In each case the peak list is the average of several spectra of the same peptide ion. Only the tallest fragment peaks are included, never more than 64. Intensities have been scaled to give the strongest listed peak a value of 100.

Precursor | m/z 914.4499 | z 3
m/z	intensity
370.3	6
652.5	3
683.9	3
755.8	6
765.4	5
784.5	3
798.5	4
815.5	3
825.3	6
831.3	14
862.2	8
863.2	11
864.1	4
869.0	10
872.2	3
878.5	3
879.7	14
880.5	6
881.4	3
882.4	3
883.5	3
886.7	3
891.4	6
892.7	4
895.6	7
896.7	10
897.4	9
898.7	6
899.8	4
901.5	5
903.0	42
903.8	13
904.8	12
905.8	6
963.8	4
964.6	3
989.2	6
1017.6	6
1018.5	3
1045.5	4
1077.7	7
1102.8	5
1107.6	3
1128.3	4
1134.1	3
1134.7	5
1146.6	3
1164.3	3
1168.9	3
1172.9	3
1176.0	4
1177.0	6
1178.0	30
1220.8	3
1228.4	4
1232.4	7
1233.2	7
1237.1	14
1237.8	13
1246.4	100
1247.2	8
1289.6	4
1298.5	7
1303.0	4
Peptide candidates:
- HLHSLNLLSSEGSGYEHDINFLMK (99%)
Chemical formula: C121H185N33O38S | Explained intensity: 42% | Cleavages seen: 10 of 23 | Source protein: Angiotensin-converting enzyme (Ace, P47820) | Species: Rattus norvegicus
Fragment ions: 1246.4: y22++ | 1178.0: y21++ | 831.3: y22+++ | 1237.1: y22-H2O++ | 863.2: b16++ | 869.0: y23+++ | 1077.7: y19++ | 1017.6: y8+ | 989.2: b18++ | 765.4: y6+ | 1045.5: b19++ | 815.5: b7+ | 1146.6: y9+ | 1134.1: y20++ | 1018.5: y8+ iso1

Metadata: The sample is from Rattus norvegicus. The technique used to fragment the peptides was CID. The fragment scans are low resolution (about ±0.5 m/z).